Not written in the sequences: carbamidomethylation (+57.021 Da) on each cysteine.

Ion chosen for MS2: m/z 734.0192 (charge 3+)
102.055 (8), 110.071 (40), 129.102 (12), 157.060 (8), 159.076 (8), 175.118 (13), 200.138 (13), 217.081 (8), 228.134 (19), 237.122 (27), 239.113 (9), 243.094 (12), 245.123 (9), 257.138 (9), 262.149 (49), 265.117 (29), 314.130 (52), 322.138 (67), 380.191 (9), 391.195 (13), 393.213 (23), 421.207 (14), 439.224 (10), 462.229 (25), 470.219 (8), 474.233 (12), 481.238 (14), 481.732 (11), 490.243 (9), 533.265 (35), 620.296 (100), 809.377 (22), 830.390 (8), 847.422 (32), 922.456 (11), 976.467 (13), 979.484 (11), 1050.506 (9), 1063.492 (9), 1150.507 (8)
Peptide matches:
#1 LEHTVNN(deam)LGASSENLSAAESR, 0.55
#2 LEHTVN(deam)NLGASSENLSAAESR, 0.40
Ion assignments, taking the likeliest candidate: 175.118 = y1 +R, 262.149 = y2 +S, 391.195 = y3 +E, 462.229 = y4 +A, 533.265 = y5 +A, 620.296 = y6 +S, 847.422 = y8 +NL, 976.467 = y9 +E, 1063.492 = y10 +S, 380.191 = b3 +LEH, 481.238 = b4 +T, 809.377 = b7 +VNN(deam), 922.456 = b8 +L, 979.484 = b9 +G, 490.243 = b9^2+, 1050.506 = b10 +A, 245.123 = y2-17, 830.390 = y8-17, 481.732 = b9-17^2+, 159.076 = int(AS), 200.138 = int(NL-28), 217.081 = int(SE), 228.134 = int(NL), 239.113 = int(HT), 102.055 = immonium E, 110.071 = immonium H

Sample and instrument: Enzyme used for proteolysis: trypsin. How were the spectra acquired? On Q Exactive, using HCD.